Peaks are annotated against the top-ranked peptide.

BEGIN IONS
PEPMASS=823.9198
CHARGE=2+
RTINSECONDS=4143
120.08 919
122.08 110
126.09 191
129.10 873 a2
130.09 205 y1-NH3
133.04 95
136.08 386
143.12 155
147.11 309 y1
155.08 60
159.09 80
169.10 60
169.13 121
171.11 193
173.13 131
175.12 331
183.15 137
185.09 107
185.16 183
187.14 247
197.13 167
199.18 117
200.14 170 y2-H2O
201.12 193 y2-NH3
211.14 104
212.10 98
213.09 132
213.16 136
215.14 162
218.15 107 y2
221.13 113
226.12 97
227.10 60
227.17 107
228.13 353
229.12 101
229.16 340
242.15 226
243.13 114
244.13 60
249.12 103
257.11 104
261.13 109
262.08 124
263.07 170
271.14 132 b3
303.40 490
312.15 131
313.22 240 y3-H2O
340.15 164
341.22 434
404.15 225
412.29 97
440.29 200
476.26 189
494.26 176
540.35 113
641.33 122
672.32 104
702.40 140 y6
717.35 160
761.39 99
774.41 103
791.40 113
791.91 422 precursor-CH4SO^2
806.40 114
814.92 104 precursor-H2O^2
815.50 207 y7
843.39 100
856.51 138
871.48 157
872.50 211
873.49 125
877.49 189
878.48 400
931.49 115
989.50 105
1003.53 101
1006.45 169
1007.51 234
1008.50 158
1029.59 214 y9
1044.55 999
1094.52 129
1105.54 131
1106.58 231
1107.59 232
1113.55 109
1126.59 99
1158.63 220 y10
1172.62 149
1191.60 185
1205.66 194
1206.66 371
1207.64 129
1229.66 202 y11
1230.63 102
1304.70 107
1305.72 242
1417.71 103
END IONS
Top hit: GVNM(+15.99)AEDVILEEIAK
Match probability: 0.99
Modifications: oxidation on M4; Formula: C70H119N17O26S; Theoretical neutral mass: 1645.8233 Da; Share of listed intensity explained: 20%; Cleavages seen: 8 of 14; Protein match: Katanin p60 ATPase-containing subunit A1 (katna1, A0A2B4SZ00); Protein positions: 359-373; Species: Stylophora pistillata; Measured neutral mass: 1645.825 Da

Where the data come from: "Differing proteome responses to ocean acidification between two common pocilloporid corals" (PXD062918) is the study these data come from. The sample analysed here came from Stylophora pistillata. The study asks how two pocilloporid corals, Stylophora pistillata and Pocillopora damicornis, adjust their proteomes to ocean acidification. Colonies were kept for about two months in seawater at control (~480 ppm), moderate (~940 ppm) or high (~2800 ppm) pCO2, and whole-body tissue was analysed by label-free quantitative proteomics with three or more replicates per species and treatment. Experimental condition: material: whole body tissue; treatment: seawater pCO2 ~480 ppm (control); time: 62 days; medium: seawater at 28 C; method: Q Exactive HF, label-free. Protein cleavage by trypsin. Fragmentation technique: HCD.